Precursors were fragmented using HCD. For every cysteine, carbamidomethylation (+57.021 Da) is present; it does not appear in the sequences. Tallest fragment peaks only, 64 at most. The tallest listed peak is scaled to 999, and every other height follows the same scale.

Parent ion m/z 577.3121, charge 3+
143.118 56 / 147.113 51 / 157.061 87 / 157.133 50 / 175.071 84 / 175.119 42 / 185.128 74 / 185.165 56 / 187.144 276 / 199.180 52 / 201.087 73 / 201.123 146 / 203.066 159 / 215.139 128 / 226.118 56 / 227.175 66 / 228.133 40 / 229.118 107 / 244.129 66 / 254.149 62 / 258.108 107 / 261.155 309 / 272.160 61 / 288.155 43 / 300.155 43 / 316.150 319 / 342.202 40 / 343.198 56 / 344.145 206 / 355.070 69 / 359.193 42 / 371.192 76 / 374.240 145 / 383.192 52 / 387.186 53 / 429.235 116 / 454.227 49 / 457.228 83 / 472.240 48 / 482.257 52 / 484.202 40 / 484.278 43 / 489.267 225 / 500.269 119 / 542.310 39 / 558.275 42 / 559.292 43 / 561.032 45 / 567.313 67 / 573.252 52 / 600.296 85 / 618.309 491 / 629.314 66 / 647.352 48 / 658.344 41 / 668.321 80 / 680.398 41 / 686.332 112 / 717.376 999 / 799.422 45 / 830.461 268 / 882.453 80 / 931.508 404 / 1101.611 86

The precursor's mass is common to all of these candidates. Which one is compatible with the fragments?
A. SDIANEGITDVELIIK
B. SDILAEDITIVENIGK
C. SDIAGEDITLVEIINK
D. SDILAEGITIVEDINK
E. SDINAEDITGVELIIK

D
Matching b and y ions: 5 for A, 7 for B, 7 for C, 17 for D and 4 for E.

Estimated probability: 99%
Peak annotations: y1 = 147.113; internal LA-CO = 157.133; a2 = 175.071; internal LA = 185.128; internal IT-CO = 187.144; internal IL-CO = 199.180; internal AE = 201.087; internal DI-CO = 201.123; b2 = 203.066; internal IT = 215.139; internal IL = 227.175; internal IN = 228.133; internal DI = 229.118; y2-NH3 = 244.129; internal GIT-H2O = 254.149; internal AEG = 258.108; y2 = 261.155; internal GIT = 272.160; a3 = 288.155; internal EGI = 300.155; b3 = 316.150; internal DIL = 342.202; internal VED = 344.145; y6 2+ = 359.193; internal LAEG = 371.192; y3 = 374.240; b4 = 429.235; internal IVED = 457.228; y4-NH3 = 472.240; b5-H2O = 482.257; y4 = 489.267; b5 = 500.269; y10-H2O 2+ = 542.310; y5-H2O = 600.296; y5 = 618.309; b6 = 629.314; a7 = 658.344; b7-H2O = 668.321; b7 = 686.332; y6 = 717.376; b8 = 799.422; y7 = 830.461; b9-H2O = 882.453; y8 = 931.508; y10 = 1101.611